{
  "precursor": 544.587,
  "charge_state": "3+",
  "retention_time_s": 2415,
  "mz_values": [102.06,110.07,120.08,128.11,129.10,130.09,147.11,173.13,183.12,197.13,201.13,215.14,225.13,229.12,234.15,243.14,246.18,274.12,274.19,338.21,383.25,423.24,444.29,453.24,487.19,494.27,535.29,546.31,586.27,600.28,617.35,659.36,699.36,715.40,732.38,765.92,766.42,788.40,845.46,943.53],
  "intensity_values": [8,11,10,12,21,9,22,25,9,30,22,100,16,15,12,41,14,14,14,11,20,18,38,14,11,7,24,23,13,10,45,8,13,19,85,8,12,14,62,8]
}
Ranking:
  LNFSH[+15.9949]GDFEEHGAR (0.15)
  LNFSHGDFEEH[+15.9949]GAR (0.15)
  DMAGVTGSDFMDLGSK at M+1 (0.10)
Explained peaks for the leading candidate:
ion	m/z
Imm-H	110.07
Imm-F	120.08

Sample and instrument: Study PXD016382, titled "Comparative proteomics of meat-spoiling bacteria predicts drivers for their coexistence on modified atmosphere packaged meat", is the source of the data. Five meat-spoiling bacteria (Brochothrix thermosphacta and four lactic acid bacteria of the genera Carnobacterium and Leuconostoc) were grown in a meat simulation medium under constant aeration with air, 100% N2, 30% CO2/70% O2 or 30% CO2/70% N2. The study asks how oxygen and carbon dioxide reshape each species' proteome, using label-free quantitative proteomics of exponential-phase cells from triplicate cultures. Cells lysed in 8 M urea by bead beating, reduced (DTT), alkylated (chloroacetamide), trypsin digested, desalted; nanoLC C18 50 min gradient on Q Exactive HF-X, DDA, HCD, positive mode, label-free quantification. The digest was prepared with trypsin. How were the spectra acquired? On Q Exactive HF-X, using HCD.